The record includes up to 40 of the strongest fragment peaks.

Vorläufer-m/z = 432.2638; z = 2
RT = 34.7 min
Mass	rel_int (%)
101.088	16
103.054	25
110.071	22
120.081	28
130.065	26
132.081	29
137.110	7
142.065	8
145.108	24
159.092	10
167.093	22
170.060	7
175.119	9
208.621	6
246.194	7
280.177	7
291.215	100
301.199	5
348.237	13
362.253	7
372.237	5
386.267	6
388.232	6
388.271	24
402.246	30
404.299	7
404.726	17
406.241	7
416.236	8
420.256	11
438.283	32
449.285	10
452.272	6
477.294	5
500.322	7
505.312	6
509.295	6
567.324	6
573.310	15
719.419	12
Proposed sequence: [iTRAQ4plex]-TAAAGGK[iTRAQ4plex] [very likely]
Modified residues: an iTRAQ 4-plex tag on the N-terminus and an iTRAQ 4-plex tag on K7
Theoretical neutral mass: 862.5116 Da
Precursor error: +1.7 ppm
Intensity explained: 26%
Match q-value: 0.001
Neutral mass: 862.513 Da
Order not fixed by the main ion series: T1-A3, A4-G5
Marked peaks: [(145.108, "tag ion"), (291.215, "y1"), (348.237, "y2"), (388.232, "b3"), (573.310, "b6")]

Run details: Organism(s): Homo sapiens. Sample conditions: material: brain vessel tissue; groups in itraq mix: control and three intracranial aneurysm subgroups (pooled). Digest: trypsin. The spectra come from LTQ Orbitrap, and fragmentation was by HCD.